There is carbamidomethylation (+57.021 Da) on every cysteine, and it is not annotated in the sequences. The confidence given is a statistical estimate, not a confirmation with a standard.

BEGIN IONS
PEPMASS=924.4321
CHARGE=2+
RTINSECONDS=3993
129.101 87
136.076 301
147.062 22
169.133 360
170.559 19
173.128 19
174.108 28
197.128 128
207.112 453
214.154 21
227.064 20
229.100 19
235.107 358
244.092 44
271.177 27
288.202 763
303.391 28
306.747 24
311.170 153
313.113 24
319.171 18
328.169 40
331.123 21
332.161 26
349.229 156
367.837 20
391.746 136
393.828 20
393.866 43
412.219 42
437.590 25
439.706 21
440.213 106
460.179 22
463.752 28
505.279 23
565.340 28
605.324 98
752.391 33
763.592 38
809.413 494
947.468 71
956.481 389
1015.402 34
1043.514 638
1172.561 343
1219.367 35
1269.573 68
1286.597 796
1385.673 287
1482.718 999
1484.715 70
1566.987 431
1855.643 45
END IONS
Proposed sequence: AYMPVNESFGFTTDLR
How sure: very strong, 99%
PTMs: none; Formula: C83H122N20O26S; Share of listed intensity explained: 81%; Cleavages seen: 11 of 15; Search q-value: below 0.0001; Protein: Tr-type G domain-containing protein (A0A5K4F8X9); Position in protein: 778-793; Species: Schistosoma mansoni; Observed mass: 1846.850 Da; Order not shown by the fragments: A1-Y2, T12-D14, L15-R16
Annotation:
288.202	y2
605.324	y5
752.391	y6
809.413	y7
956.481	y8
1043.514	y9
1172.561	y10
1286.597	y11
1385.673	y12
1482.718	y13
235.107	b2
271.177	y2-17
1269.573	y11-17
207.112	a2
169.133	int PV-28
197.128	int PV
229.100	int MP
244.092	int NE
311.170	int PVN
313.113	int NES-18
328.169	int MPV
331.123	int NES
440.213	int PVNE
136.076	Imm-Y

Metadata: Taxonomy: Schistosoma mansoni. Dissected worm fragments were sonicated, denatured with RapiGest, reduced, alkylated and trypsin-digested; 700 ng of peptides per run were separated over a 90 min gradient on a Q Exactive HF in positive mode with Top16 DDA. Experimental condition: material: esophageal fragment of adult worm; time: adult, 45 days after mouse infection. Proteolysis: trypsin. Which instrument? Q Exactive HF.